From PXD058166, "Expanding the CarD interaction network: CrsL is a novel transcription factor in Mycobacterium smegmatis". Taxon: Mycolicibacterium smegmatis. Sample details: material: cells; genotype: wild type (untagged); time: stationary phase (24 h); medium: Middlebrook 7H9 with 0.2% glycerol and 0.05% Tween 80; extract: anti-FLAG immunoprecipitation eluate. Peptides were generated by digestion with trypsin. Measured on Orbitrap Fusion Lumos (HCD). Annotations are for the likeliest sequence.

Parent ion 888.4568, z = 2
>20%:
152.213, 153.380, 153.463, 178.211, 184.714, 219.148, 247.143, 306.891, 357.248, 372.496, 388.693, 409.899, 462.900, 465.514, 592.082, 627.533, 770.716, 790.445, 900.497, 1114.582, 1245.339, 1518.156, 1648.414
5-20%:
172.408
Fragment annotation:
| m/z | ion |
|---|---|
| 357.248 | y3 +PLK |
| 900.497 | y8 |
| 1114.582 | y10 +DV |
| 247.143 | b2 +VF |
| 219.148 | a2 |
First choice: VFETGQDVEVDLSPLK
Conf.: high
Runners-up: none
Modifications: none; Chemical formula: C79H126N18O28; Theoretical neutral mass: 1774.8989 Da; Matched intensity: 30%; Cleavages seen: 4 of 15; Protein match: Sensor-like histidine kinase SenX3 (senX3, A0QR01); Residues: 89-104; Protein's organism: Mycolicibacterium smegmatis